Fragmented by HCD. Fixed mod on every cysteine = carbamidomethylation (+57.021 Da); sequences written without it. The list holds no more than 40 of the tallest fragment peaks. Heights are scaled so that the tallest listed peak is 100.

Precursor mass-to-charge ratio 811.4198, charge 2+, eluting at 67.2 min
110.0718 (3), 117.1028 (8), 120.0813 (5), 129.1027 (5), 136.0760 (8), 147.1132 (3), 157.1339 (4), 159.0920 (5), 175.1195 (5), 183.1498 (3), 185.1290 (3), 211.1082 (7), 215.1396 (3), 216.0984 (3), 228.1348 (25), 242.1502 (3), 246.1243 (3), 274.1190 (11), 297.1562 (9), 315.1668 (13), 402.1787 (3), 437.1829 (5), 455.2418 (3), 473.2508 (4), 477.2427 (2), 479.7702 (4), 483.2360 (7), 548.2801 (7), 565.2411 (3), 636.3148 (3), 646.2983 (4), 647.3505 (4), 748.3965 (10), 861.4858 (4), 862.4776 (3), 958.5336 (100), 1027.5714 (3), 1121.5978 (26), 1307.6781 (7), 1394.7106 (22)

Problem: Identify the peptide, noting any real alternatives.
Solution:
1) VQSWYPITVATNSR (confidence 99%)

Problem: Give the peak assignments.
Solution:
136.0760	Y immonium
159.0920	W immonium
175.1195	y1+
211.1082	b2-NH3+
215.1396	int. IT
216.0984	int. QS
228.1348	b2+
246.1243	int. SW-CO
274.1190	int. SW
297.1562	b3-H2O+
315.1668	b3+
402.1787	int. QSW
437.1829	int. SWY
477.2427	y4+
479.7702	y9++
483.2360	b4-H2O+
548.2801	y5+
565.2411	int. QSWY
646.2983	b5-H2O+
647.3505	y6+
748.3965	y7+
861.4858	y8+
958.5336	y9+
1121.5978	y10+
1307.6781	y11+
1394.7106	y12+

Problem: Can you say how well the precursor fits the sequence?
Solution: Calculated m/z: 811.4203; error: -0.6 ppm.

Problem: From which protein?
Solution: Nicotinamide phosphoribosyltransferase (NAMPT, P43490), residues 153 to 166.

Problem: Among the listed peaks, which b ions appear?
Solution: b2 and b3.

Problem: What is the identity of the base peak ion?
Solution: Peak at m/z 958.5336, assigned y9+: the last 9 residues (PITVATNSR), charge 1+.